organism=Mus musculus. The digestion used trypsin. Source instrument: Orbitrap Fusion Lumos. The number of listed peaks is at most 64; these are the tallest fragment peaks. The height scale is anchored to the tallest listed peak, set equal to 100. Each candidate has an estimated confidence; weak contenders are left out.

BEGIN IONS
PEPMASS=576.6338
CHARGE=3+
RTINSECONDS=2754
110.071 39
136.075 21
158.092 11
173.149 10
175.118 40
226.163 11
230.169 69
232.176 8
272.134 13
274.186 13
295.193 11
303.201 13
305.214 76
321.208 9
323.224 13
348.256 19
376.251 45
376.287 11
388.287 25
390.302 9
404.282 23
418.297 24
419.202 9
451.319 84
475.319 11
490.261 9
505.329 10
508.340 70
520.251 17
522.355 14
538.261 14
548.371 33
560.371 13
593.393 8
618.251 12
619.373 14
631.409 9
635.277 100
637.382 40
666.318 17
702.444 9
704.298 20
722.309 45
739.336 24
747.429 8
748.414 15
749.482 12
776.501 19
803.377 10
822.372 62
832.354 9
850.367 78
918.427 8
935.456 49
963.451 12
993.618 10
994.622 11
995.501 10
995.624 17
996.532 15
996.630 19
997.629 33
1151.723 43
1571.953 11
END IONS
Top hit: RDFTDSQLQEGK(tmtpro) [99%]
Theoretical neutral mass: 1726.8811 Da
Matched intensity: 48%
Protein match: Transgelin (Tagln, P37804)
Organism: Mus musculus
Stretches of unproven order: R1-D2
Fragment annotation: [(635.277, "b5"), (451.319, "y1"), (850.367, "b7"), (305.214, "intact tag"), (508.340, "y2"), (822.372, "a7"), (935.456, "a8"), (722.309, "b6"), (637.382, "y3"), (704.298, "b6-H2O"), (520.251, "b4"), (748.414, "y4-NH3"), (619.373, "y3-H2O"), (272.134, "b2"), (963.451, "b8"), (618.251, "b5-NH3"), (226.163, "y1++"), (832.354, "b7-H2O"), (419.202, "b3"), (747.429, "y4-H2O")]